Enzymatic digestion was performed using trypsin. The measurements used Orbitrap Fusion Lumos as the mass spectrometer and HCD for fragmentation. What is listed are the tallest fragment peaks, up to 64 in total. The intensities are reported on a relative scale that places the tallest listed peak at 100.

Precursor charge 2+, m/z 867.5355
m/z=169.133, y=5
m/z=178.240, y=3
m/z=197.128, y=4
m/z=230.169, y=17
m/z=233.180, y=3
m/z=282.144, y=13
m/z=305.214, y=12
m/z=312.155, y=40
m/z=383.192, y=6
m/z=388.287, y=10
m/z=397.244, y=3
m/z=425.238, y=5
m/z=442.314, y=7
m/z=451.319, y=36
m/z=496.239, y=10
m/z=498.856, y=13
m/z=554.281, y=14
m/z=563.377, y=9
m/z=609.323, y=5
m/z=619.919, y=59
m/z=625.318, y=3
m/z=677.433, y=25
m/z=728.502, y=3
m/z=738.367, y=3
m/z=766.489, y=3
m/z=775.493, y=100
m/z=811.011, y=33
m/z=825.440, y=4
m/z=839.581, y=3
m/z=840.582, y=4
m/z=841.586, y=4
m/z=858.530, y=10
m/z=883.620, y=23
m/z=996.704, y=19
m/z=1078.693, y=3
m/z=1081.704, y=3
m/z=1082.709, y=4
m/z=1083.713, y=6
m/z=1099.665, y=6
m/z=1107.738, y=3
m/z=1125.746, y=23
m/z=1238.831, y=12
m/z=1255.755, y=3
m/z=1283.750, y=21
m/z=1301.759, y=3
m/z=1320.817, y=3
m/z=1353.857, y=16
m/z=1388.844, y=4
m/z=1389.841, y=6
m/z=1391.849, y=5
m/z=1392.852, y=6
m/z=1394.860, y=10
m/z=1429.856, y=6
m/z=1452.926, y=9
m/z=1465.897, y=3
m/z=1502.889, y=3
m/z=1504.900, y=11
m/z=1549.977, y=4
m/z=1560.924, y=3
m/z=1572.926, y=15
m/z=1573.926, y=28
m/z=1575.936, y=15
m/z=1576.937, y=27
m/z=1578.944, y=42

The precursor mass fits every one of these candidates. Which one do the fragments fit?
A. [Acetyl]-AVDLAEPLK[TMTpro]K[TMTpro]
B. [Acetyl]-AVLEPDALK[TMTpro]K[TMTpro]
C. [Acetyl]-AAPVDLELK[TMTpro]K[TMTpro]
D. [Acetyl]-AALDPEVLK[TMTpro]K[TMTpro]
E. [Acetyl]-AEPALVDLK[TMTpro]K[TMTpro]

Option: C; peptide: [Acetyl]-AAPVDLELK[TMTpro]K[TMTpro]. Totals of matched b and y ions: 6 for A, 6 for B, 17 for C, 8 for D and 6 for E.

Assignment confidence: confident
Peak labels: 169.13 = internal-PV-CO, 197.13 = internal-PV, 282.14 = b3, 305.21 = tag ion, 312.16 = internal-PVD, 383.19 = internal-APVD, 425.24 = internal-PVDL, 451.32 = y1, 496.24 = b5, 554.28 = internal-PVDLE, 609.32 = b6, 619.92 = y5 2+, 677.43 = y6 2+, 738.37 = b7, 766.49 = y8-H2O 2+, 775.49 = y8 2+, 811.01 = y9 2+, 858.53 = precursor-H2O 2+, 883.62 = y2, 996.70 = y3, 1107.74 = y4-H2O, 1125.75 = y4, 1238.83 = y5, 1255.76 = a9, 1283.75 = b9, 1353.86 = y6, 1452.93 = y7, 1549.98 = y8